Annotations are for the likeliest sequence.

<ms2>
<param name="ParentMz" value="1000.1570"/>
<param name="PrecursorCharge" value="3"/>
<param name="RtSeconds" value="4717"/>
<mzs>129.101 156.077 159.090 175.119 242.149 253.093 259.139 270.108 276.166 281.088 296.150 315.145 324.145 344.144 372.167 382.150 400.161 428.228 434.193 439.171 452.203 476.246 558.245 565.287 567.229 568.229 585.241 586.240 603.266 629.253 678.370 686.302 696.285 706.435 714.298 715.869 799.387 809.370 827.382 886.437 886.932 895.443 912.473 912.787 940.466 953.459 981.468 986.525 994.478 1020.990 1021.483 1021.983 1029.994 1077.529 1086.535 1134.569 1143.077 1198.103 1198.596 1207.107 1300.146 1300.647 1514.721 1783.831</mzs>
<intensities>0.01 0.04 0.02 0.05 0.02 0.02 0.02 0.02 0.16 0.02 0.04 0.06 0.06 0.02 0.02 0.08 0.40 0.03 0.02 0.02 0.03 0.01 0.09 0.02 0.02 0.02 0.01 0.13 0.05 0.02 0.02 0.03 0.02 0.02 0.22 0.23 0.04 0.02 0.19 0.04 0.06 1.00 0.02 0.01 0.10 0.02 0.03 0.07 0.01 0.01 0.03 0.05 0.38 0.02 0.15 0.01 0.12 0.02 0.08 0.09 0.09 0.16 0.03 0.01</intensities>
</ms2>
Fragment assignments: 159.090 -> imm(W), 175.119 -> y1, 242.149 -> int. QI, 253.093 -> int. DH, 259.139 -> y2-17, 270.108 -> int. PGD, 276.166 -> y2, 296.150 -> int. HW-28, 315.145 -> int. WQ, 324.145 -> int. HW, 372.167 -> a3, 382.150 -> b3-18, 400.161 -> b3, 428.228 -> int. WQI, 439.171 -> int. DHW, 452.203 -> int. HWQ, 476.246 -> y4, 558.245 -> a4, 565.287 -> int. HWQI, 567.229 -> int. DHWQ, 568.229 -> b4-18, 586.240 -> b4, 629.253 -> int. PGDPFD, 686.302 -> a5, 696.285 -> b5-18, 714.298 -> b5, 715.869 -> y13(2+), 799.387 -> a6, 809.370 -> b6-18, 827.382 -> b6, 886.437 -> y16-18(2+), 886.932 -> y16-17(2+), 895.443 -> y16(2+), 912.473 -> a7, 912.787 -> y24(3+), 940.466 -> b7, 981.468 -> y18(2+), 986.525 -> y9, 994.478 -> p-17(3+), 1020.990 -> y19-18(2+), 1021.483 -> y19-17(2+), 1021.983 -> y19-17(2+) iso1, 1029.994 -> y19(2+), 1086.535 -> y20(2+), 1134.569 -> y21-17(2+), 1143.077 -> y21(2+), 1198.103 -> y22-18(2+), 1198.596 -> y22-17(2+), 1207.107 -> y22(2+), 1300.146 -> y23(2+), 1300.647 -> y23(2+) iso1
Top candidate: FDHWQILPGDPFDNSSRPSQVVAETR
Certainty: 90%
Mods: none; Explained intensity: 94%; Backbone bonds with an ion: 13 of 25; Protein: Elongation factor 2 (EEF2, P13639); Protein positions: 814-839; Organism: Homo sapiens; Measured neutral mass: 2997.449 Da; Residues the ladder does not order: F1-D2, G9-D10, P11-D13, N14-R17, P18-V22, A23-E24

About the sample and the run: Sample from Homo sapiens. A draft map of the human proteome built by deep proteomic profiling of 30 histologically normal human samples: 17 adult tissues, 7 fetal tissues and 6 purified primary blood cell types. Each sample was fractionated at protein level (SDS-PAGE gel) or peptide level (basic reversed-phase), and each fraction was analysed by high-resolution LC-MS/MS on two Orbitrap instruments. Sample details: clinical group: histologically normal; time: fetal; material: liver; extract: basic reversed-phase peptide fractionation; method: basic reversed-phase fractionation, LTQ Orbitrap Elite; fraction: 20. For these spectra the fragmentation method was HCD.